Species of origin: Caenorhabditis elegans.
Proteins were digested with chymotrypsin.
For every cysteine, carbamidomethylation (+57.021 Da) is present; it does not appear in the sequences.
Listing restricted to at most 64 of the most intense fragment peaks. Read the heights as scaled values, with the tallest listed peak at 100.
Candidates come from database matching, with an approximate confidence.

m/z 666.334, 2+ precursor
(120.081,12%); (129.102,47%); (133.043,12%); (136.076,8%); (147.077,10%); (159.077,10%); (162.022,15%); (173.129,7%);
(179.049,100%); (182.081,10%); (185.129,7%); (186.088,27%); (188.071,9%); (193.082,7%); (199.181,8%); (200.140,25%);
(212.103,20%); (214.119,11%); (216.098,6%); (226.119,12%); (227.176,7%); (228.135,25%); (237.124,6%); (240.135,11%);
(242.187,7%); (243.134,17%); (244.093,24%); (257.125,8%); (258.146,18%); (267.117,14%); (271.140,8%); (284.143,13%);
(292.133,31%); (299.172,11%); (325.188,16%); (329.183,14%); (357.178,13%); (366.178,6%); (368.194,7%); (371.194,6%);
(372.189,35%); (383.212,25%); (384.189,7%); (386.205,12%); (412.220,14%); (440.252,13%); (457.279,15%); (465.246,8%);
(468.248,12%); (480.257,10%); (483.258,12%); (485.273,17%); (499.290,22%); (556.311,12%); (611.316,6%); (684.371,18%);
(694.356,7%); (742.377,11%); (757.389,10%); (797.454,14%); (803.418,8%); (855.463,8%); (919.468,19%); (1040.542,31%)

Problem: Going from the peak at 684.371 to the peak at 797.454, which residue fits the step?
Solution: Peak-to-peak difference 113.083; matches leucine or isoleucine (L/I), residue mass 113.084.

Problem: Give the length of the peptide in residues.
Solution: Its length is 13 residues.

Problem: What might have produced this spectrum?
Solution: ANIKEGAIAGDLC
Probability: 99%

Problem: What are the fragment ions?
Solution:
imm(C(cam))	133.043
y1	179.049
b2	186.088
int. AGD	244.093
y2	292.133
b3	299.172
int. IAGD	357.178
int. EGAI	371.194
int. KEGA	386.205
int. NIKE	485.273
b5	556.311
b7	684.371
b8	797.454
b11	1040.542

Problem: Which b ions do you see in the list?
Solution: b2, b3, b5, b7, b8 and b11.

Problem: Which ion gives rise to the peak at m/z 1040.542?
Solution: m/z: 1040.542 | Ion: b11 | Description: the first 11 residues (ANIKEGAIAGD), charge 1+